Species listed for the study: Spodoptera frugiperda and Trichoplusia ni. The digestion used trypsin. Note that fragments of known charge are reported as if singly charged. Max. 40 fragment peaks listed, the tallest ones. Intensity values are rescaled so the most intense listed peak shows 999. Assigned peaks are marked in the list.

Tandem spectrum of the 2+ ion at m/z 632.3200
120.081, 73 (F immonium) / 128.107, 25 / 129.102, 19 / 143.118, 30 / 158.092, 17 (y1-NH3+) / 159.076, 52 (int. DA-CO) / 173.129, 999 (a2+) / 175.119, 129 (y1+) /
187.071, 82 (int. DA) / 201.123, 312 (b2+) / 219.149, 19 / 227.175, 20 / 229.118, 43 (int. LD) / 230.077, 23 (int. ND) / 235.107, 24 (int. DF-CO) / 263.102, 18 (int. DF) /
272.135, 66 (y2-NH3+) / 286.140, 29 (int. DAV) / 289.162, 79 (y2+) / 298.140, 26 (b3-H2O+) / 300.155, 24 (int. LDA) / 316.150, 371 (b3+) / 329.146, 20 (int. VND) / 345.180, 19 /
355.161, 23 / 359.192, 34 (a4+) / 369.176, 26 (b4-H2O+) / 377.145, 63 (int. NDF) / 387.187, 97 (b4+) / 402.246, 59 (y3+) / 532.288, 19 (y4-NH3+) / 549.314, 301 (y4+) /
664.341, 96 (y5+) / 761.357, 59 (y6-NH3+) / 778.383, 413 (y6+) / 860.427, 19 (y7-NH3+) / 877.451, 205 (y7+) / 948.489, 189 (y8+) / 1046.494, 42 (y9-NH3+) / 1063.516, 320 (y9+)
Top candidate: SLDAVNDFINR - 0.99
Molecular formula: C54H86N16O19 | Theoretical neutral mass: 1262.6255 Da | Matched intensity: 97% | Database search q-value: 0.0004 | Precursor neutral mass: 1262.625 Da | Order taken from the database: S1-L2